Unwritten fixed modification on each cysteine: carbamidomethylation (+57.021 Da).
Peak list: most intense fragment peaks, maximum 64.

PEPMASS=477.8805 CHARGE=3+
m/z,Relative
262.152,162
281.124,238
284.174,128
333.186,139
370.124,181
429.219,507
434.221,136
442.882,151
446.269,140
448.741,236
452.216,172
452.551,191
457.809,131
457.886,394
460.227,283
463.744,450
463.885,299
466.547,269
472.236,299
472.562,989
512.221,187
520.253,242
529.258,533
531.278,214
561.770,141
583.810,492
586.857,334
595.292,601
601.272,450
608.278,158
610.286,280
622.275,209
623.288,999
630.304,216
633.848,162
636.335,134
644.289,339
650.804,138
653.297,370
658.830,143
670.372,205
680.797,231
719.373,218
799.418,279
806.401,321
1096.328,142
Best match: ADGMGGHSSGEIASR, 99%
Precursor mass error: -0.8 ppm | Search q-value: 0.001 | Taxon: Myxococcus xanthus | Neutral mass: 1430.620 Da | Peptide ends: one end was not made by the enzyme
Labelled peaks: {"y13++": 623.29, "y11++": 529.26, "y8": 806.40, "y9++": 472.24, "y11-H2O++": 520.25, "y14++": 680.80, "y7": 719.37, "y2": 262.15, "y4": 446.27, "y3": 333.19}

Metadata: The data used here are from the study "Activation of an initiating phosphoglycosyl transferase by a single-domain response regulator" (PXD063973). Organism(s): Myxococcus xanthus DK 1622. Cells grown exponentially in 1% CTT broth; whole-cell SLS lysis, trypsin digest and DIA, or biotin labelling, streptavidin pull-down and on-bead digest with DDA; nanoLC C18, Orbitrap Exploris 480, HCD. Sample conditions: strain: DK1622 background; material: cells. The protease here was trypsin. Mass spectrometer: Orbitrap Exploris 480. Fragmentation method: HCD.